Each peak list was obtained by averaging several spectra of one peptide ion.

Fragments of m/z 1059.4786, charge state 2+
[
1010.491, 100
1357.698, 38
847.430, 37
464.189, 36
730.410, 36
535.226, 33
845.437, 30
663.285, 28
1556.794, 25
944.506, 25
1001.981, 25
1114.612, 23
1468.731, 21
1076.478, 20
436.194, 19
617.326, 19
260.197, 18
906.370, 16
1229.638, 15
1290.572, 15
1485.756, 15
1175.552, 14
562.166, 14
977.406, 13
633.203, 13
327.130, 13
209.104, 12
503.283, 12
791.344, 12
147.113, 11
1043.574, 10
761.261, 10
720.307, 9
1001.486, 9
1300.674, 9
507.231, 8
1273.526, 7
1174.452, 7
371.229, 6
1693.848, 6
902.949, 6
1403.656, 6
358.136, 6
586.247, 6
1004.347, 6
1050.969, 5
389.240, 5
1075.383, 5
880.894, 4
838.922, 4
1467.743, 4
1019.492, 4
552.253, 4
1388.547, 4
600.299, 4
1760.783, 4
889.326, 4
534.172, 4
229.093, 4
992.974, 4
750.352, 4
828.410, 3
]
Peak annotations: {"147.113": "y1", "260.197": "y2", "389.240": "y3", "503.283": "y4", "617.326": "y5", "730.410": "y6", "845.437": "y7", "944.506": "y8", "1043.574": "y9", "1114.612": "y10", "1229.638": "y11", "1300.674": "y12", "1357.698": "y13", "1485.756": "y14", "1556.794": "y15", "1693.848": "y16", "847.430": "y16 2+", "562.166": "b4", "633.203": "b5", "761.261": "b6", "889.326": "b8", "1004.347": "b9", "1075.383": "b10", "1174.452": "b11", "1273.526": "b12", "1388.547": "b13", "371.229": "y3-H2O", "600.299": "y5-NH3", "828.410": "y7-NH3", "1467.743": "y14-H2O", "1468.731": "y14-NH3", "838.922": "y16-NH3 2+", "902.949": "y17-NH3 2+", "327.130": "b3-H3PO4", "464.189": "b4-H3PO4", "535.226": "b5-H3PO4", "663.285": "b6-H3PO4", "720.307": "b7-H3PO4", "791.344": "b8-H3PO4", "906.370": "b9-H3PO4", "977.406": "b10-H3PO4", "1076.478": "b11-H3PO4", "1175.552": "b12-H3PO4", "1290.572": "b13-H3PO4", "1403.656": "b14-H3PO4", "1760.783": "b17-H3PO4", "880.894": "b17-H3PO4 2+", "534.172": "a4", "1010.491": "parent-H3PO4 2+", "1050.969": "parent-NH3 2+", "209.104": "HA internal", "229.093": "NN internal", "358.136": "NNE internal"}
Top candidate: S[Phospho]EQHAQGADAVVDLNNELK
Match confidence: 99%
Other possibilities: none
PTMs: phosphorylation on S1
Elemental formula: C84H137N26O36P
Bonds covered: 16 of 18
From protein: Lysine--tRNA ligase (lysS, P0A8N3)
Protein positions: 2-20
Organism: Escherichia coli
Stretches of unproven order: S1-Q3

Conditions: Material from Escherichia coli was analysed. Precursors were fragmented using HCD.